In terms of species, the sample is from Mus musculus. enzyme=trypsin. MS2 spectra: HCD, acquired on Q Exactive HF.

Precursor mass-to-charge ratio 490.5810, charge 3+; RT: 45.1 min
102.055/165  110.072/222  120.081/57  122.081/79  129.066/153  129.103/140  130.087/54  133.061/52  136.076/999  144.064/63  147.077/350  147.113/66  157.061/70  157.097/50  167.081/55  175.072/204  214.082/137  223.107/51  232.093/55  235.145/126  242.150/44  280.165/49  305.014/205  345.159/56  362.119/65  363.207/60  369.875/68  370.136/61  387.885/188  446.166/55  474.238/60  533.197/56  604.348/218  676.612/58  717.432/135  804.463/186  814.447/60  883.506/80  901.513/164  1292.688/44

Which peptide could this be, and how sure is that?
SSGSSYPSLLQCLK
Certainty: 99%

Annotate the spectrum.
147.113 y1+, 363.207 y3+, 604.348 y5+, 717.432 y6+, 804.463 y7+, 901.513 y8+, 175.072 b2+, 232.093 b3+, 129.103 y1-H2O+, 130.087 y1-NH3+, 474.238 y4-NH3+, 883.506 y8-H2O+, 157.061 b2-H2O+, 214.082 b3-H2O+, 147.077 a2+, 242.150 int(LQ), 345.159 int(LQC), 136.076 imm Y

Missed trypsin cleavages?
No missed sites.

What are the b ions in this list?
b2 and b3.

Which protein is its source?
Trypsin (P00761, Sus scrofa), residues 134 to 147.